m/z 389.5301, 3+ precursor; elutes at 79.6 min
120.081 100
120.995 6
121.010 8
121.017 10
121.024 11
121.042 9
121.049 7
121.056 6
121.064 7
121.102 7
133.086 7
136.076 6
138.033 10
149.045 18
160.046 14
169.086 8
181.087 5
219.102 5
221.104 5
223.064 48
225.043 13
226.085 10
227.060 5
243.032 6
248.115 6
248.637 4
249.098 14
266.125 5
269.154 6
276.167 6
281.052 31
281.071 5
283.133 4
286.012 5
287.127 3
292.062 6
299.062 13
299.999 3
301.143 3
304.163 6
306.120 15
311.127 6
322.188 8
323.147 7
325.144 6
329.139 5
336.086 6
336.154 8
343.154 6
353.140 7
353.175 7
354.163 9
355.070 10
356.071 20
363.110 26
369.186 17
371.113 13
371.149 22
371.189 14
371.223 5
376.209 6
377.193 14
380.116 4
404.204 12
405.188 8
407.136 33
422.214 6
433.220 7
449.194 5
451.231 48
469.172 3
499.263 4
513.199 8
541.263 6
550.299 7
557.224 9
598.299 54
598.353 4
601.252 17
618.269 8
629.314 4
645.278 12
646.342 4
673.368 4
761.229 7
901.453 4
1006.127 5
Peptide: QHGVFFERF [confident, 99%]
Modifications: none; Error: +1.4 ppm; Source protein: Transcriptional activator MN1 (MN1, Q10571); Precursor neutral mass: 1165.568 Da; Residues whose order the peaks leave open: Q1-H2, R8-F9
Marked peaks: y2 +RF = 322.19 | y3 +E = 451.23 | y4 +F = 598.30 | y7 +GVF = 901.45 | b2 +QH = 266.13 | b3 +G = 323.15 | b4 +V = 422.21 | y3-H2O = 433.22 | b2-H2O = 248.12 | b2-NH3 = 249.10 | b3-NH3 = 306.12 | b4-H2O = 404.20 | b4-NH3 = 405.19 | imm(F) = 120.08

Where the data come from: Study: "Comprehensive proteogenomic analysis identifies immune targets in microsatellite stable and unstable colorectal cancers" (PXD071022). Species sampled: Homo sapiens. These are peptides measured without any protease digest. The spectra were recorded on Orbitrap Ascend.